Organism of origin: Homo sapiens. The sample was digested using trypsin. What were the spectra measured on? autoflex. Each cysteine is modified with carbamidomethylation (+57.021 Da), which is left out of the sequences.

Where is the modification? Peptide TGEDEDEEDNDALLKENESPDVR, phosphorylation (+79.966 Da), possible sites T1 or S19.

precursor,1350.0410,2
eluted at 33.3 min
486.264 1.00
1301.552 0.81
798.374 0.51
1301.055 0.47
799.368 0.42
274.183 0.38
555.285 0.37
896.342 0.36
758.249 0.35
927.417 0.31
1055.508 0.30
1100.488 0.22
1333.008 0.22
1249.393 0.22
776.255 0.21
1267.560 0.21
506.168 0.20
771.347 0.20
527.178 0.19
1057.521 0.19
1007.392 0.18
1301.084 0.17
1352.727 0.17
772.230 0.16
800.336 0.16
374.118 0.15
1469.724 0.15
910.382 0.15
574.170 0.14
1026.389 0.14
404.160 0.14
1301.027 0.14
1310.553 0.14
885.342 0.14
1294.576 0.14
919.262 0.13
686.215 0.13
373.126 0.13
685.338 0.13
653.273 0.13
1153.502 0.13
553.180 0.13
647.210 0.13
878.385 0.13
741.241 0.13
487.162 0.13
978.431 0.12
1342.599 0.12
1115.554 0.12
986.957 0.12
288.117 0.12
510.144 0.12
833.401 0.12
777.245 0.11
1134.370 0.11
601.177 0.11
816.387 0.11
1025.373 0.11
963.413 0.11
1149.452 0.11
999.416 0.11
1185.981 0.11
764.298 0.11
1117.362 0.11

The evidence from b7 at 776.255, y7 at 896.342 and b11 at 1249.393 fits S19 and not T1. Site: S19. Peptide: TGEDEDEEDNDALLKENES(+79.97)PDVR.

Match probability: 99%
Annotated peaks:
m/z 486.26: y4
m/z 1301.55: prec-H3PO4 2+ isotope
m/z 798.37: y7-H3PO4
m/z 1301.06: prec-H3PO4 2+
m/z 274.18: y2
m/z 555.29: y5-H3PO4
m/z 896.34: y7
m/z 758.25: b7-H2O
m/z 927.42: y8-H3PO4
m/z 1055.51: y9-H3PO4
m/z 1249.39: b11
m/z 776.26: b7
m/z 1007.39: y8-H2O
m/z 1352.73: y12-H3PO4
m/z 374.12: int(EDE)
m/z 653.27: y5
m/z 1153.50: y9
m/z 647.21: b6
m/z 288.12: b3
m/z 1134.37: b10
m/z 1025.37: y8
m/z 764.30: y6-H2O